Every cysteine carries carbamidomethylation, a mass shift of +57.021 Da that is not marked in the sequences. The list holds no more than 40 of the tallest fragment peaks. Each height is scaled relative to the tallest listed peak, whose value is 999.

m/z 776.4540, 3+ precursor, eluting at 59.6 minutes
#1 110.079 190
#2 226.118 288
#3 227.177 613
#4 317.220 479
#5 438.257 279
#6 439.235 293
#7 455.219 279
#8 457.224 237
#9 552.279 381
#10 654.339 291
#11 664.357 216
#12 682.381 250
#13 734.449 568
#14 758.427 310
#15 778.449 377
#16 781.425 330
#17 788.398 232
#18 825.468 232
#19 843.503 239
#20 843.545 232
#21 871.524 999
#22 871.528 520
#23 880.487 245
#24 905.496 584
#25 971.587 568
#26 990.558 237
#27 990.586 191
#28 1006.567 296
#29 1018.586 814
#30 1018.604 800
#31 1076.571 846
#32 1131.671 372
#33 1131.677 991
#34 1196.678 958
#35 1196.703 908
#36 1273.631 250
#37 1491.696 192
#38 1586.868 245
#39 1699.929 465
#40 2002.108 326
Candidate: ILVTHGIHFLPQVDEIVVLGK, probable
Elemental formula: C110H179N27O28 | Calculated mass: 2326.3413 Da | Mass error: -0.5 ppm | Intensity explained: 37% | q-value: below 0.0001 | Order not shown by the fragments: T4-I7, P11-Q12, V13-E15, I16-V18, L19-K21
Explained peaks: y3+ (317.220), y9+ (971.587), y11+ (1196.678), y18+ (2002.108), b2+ (227.177), b7+ (734.449), b8+ (871.524), b9+ (1018.586), b10+ (1131.671), b15+ (1699.929), a9+ (990.586)

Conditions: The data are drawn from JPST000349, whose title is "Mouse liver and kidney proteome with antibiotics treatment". The sample was sourced from Mus musculus. Sample conditions: material: liver. Proteolytic enzyme: trypsin. Acquired on TripleTOF 5600.